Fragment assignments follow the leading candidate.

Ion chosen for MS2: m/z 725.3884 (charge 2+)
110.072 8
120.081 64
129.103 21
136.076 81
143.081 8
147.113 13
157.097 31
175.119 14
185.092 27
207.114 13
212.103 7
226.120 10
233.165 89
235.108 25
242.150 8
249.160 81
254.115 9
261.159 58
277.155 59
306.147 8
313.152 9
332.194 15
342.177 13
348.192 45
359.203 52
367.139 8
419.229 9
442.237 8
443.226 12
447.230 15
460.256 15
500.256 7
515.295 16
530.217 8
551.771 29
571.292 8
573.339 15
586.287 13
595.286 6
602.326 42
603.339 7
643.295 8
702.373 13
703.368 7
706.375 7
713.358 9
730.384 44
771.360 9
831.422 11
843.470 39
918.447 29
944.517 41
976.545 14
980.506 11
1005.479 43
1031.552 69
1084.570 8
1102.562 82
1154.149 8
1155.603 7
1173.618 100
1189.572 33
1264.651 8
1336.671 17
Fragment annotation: y1 +R 175.119, y3 +PS 359.203, y5 +GV 515.295, y6 +S 602.326, y7 +Q 730.384, y8 +L 843.470, y9 +T 944.517, y10 +S 1031.552, y12 +AA 1173.618, b2 +IY 277.155, b3 +A 348.192, b4 +A 419.229, y3-NH3 342.177, y7-NH3 713.358, y11-H2O 1084.570, y12-H2O 1155.603, b8-NH3 831.422, a2 249.160, int(GV-CO) 129.103, int(AA) 143.081, int(GV) 157.097, int(PS) 185.092, int(YA-CO) 207.114, int(YA) 235.108, int(LQ) 242.150, int(YAA) 306.147, imm. Y 136.076
Match: IYAASTLQSGVPSR
Probability correct: 0.99
Alternatives: none in contention
PTMs: none | Elemental formula: C63H104N18O21 | Theoretical neutral mass: 1448.7623 Da | Error: -0.1 ppm | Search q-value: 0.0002 | Observed mass: 1448.762 Da | Stretches of unproven order: I1-Y2, G10-V11, P12-S13

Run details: The biological material was derived from Homo sapiens. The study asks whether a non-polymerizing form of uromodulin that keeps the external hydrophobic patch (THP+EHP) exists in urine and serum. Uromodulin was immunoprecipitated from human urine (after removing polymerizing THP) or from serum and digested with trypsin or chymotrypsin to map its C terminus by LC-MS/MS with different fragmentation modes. Conditions of this sample: material: urine; method: Orbitrap Exploris 480, FAIMS 3 compensation voltages, 180 min gradient. Digest: trypsin. The fragmentation method was HCD.